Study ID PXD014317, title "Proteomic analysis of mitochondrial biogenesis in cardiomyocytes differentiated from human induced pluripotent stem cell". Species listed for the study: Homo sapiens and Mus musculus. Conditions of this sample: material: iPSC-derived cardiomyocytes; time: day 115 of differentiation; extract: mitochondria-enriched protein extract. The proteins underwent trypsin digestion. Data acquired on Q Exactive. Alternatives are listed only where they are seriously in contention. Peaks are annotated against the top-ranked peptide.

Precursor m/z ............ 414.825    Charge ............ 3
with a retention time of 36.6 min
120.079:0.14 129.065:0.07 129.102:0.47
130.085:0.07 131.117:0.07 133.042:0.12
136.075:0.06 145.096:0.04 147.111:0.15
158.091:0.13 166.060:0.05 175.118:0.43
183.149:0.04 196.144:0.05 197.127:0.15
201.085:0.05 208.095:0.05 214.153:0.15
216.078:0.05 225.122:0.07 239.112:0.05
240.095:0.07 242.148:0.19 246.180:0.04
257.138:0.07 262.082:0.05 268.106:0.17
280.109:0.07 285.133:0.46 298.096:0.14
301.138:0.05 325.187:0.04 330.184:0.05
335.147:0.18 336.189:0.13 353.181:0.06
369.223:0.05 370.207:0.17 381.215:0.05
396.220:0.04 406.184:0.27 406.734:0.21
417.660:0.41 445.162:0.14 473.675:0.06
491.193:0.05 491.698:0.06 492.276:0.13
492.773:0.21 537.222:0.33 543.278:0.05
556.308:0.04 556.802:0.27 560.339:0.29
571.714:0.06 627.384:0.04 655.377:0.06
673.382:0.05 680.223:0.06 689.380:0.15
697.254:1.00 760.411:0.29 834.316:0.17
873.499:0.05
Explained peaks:
120.079,imm. F
133.042,imm. C(cam)
158.091,y1-NH3
175.118,y1
262.082,b2
335.147,y2
406.184,y3
417.660,y6(2+)
445.162,int C(+57.02)FH
491.193,y7(2+)
491.698,y7(2+) 13C
537.222,y4
680.223,y5-NH3
697.254,y5
834.316,y6
ID: TC(+57.02)FHC(+57.02)MAC(+57.02)R (prob. 0.99)
Mods: carbamidomethylation on C2, carbamidomethylation on C5 and carbamidomethylation on C8 | Theoretical neutral mass: 1241.4562 Da | Explained intensity: 39% | Bond coverage: 7 of 8 | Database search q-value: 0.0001 | Precursor neutral mass: 1241.453 Da | Order taken from the database: T1-C2